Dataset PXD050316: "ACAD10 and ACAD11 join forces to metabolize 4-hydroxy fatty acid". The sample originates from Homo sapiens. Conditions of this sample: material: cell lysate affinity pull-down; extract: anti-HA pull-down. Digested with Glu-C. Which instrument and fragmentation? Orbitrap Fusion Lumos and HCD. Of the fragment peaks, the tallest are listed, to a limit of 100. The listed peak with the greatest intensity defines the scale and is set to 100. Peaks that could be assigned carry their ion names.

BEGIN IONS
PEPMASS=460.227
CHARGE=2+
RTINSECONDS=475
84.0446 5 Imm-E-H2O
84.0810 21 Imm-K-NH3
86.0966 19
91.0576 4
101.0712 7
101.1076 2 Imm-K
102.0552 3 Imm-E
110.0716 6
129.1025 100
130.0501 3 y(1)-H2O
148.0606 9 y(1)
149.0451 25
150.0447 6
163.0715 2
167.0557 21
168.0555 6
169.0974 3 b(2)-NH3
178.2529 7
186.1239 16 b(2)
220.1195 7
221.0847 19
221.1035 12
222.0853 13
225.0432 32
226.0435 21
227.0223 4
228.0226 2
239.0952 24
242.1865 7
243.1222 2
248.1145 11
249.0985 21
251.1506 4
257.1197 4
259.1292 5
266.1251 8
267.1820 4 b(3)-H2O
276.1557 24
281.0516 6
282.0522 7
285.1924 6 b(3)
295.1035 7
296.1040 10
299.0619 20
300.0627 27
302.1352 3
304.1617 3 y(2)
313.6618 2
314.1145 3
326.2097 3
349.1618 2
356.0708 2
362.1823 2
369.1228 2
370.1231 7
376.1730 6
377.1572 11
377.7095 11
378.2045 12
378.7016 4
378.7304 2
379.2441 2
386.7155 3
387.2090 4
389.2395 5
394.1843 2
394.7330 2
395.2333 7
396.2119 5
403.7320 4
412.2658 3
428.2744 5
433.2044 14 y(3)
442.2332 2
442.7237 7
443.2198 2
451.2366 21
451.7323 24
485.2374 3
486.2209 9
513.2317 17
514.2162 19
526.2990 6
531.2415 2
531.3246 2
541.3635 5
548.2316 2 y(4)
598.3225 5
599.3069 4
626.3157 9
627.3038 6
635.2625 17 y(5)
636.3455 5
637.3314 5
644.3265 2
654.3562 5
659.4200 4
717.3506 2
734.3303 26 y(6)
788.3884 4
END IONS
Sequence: GKVSDERE - 90%
Modifications: none
Formula: C36H62N12O16
Monoisotopic mass: 918.4407 Da
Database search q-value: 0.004
Protein match: G patch domain-containing protein 4 (GPATCH4, Q5T3I0)
Protein's organism: Homo sapiens
Neutral mass: 918.439 Da
Residues whose order the peaks leave open: G1-K2